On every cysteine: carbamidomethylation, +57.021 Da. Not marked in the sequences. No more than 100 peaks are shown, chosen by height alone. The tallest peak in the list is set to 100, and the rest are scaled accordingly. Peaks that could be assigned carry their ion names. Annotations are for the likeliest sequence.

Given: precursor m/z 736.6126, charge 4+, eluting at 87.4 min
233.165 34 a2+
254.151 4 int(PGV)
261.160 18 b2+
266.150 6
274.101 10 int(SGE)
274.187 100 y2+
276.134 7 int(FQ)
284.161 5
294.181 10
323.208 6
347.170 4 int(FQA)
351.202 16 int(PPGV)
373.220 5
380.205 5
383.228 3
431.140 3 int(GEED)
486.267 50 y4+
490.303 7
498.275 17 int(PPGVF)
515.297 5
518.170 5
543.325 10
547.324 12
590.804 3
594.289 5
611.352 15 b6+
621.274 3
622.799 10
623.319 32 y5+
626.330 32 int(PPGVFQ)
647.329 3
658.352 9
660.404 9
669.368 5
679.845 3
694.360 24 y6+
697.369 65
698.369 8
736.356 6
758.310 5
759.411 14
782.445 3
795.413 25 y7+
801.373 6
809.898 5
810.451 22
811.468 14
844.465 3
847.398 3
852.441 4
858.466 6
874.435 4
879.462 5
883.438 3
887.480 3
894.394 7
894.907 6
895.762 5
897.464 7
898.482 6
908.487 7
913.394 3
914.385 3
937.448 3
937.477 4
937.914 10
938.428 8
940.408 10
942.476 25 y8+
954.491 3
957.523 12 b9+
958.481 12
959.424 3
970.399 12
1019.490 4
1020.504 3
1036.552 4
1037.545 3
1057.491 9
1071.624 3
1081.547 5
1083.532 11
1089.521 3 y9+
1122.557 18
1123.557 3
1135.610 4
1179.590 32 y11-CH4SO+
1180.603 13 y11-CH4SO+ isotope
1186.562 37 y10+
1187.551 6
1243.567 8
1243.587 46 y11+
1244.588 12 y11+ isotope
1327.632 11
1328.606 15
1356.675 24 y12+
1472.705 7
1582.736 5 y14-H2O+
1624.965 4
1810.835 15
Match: IFPPGVFQALSGEEDLGPM[+15.9949]FTAHPDVR (0.99)
Modified residues: oxidation on M19; Formula: C134H199N33O40S; Calculated monoisotopic mass: 2942.4273 Da; Matched intensity: 52%; Source protein: aldehyde dehydrogenase (NAD(+)) (SMACR_07270, A0A8S8ZUA3); Observed mass: 2942.421 Da; Order not shown by the fragments: I1-F2, P3-V6, F7-A9, L10-D15, P24-D25, V26-R27
Another precursor seems to contribute: QLHEESSFVSNPAPSVVVQTM[+15.9949]LGPVFK/4 at m/z 736.63, with y2+ = 294.181 | y4+ = 490.303 | y5+ = 547.324 | y6+ = 660.404 | y8+ = 908.487 | y9+ = 1036.552 | b9+ = 1057.491 | y10+ = 1135.610

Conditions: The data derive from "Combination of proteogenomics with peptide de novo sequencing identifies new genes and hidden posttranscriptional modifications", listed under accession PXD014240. Sample species: Sordaria macrospora. Experimental condition: strain: R19027 (wild type); genotype: wild type; genome: PRJNA391581; material: mycelium; time: 7 days; medium: BMM liquid medium; method: trypsin digestion, pH 8. Digest: trypsin.